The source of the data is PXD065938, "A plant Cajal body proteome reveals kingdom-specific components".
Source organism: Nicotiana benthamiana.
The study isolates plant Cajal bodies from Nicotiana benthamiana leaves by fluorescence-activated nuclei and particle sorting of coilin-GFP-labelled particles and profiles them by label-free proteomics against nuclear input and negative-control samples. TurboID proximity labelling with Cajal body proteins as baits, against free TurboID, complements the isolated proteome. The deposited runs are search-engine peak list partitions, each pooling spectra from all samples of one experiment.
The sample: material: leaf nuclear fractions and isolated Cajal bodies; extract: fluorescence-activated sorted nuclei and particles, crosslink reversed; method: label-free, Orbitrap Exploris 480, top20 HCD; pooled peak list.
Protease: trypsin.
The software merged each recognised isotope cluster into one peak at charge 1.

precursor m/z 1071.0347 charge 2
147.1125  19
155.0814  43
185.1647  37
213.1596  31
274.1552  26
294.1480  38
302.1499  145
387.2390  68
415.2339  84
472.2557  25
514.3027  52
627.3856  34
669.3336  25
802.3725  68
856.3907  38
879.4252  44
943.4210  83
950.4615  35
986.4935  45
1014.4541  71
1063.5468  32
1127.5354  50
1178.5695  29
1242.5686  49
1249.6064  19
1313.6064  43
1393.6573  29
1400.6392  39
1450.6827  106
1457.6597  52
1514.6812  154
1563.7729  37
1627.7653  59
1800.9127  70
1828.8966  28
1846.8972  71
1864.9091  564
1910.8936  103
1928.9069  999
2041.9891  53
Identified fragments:
147.1125: y1
155.0814: internal-PG
185.1647: a2
213.1596: b2
294.1480: y2
302.1499: internal-PGF
415.2339: internal-LPGF
472.2557: internal-PGFLG
514.3027: b5
627.3856: b6
856.3907: y7
879.4252: y8-CH4SO
943.4210: y8
950.4615: y9-CH4SO
1014.4541: y9
1063.5468: y10-CH4SO
1127.5354: y10
1178.5695: y11-CH4SO
1242.5686: y11
1249.6064: y12-CH4SO
1313.6064: y12
1393.6573: y14-CH4SO
1400.6392: y13
1450.6827: y15-CH4SO
1457.6597: y14
1514.6812: y15
1563.7729: y16-CH4SO
1627.7653: y16
1864.9091: y19-CH4SO
1910.8936: y19-H2O
1928.9069: y19
2041.9891: y20
Likeliest peptide: VLPGFLGGSADLASSNM[Oxidation]TLM[Oxidation]K, very high
Matched intensity: 89%; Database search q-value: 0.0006; Observed mass: 2140.055 Da